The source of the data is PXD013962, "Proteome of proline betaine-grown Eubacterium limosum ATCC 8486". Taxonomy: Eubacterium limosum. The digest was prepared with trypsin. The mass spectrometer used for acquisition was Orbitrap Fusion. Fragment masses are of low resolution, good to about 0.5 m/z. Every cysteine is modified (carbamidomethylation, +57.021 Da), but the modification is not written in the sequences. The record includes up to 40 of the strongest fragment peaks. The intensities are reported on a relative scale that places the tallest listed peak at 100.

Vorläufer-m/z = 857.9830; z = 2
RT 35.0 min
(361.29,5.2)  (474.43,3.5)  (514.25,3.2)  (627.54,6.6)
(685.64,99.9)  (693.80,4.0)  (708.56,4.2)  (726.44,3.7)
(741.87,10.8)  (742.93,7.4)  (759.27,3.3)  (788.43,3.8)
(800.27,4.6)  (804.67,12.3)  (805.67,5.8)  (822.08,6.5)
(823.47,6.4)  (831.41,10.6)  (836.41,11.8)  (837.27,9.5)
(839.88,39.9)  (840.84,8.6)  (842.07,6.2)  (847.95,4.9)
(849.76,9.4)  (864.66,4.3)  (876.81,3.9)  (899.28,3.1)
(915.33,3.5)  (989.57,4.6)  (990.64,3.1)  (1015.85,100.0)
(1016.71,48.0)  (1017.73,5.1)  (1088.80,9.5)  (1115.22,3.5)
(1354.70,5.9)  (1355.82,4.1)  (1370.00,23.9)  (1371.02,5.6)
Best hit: TMIPAIVNQCIITLK (prob. 0.99)
Mods: only the fixed ones | Chemical formula: C76H135N19O21S2 | Calculated monoisotopic mass: 1713.9521 Da | Precursor error: -0.4 ppm | Share of listed intensity explained: 38% | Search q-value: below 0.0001 | Residues whose order the peaks leave open: T1-M2, P4-A5, N8-I11, T13-K15
Explained peaks: 361.29 [y3 +TLK], 474.43 [y4 +I], 989.57 [y8], 1088.80 [y9 +V], 1370.00 [y12 +PAI], 685.64 [y12²⁺], 741.87 [y13²⁺ +I], 514.25 [b5], 627.54 [b6 +I], 726.44 [b7 +V], 1354.70 [b12], 708.56 [b7-H2O], 823.47 [b8-NH3], 990.64 [y8+i], 1355.82 [b12+i], 1371.02 [y12+i]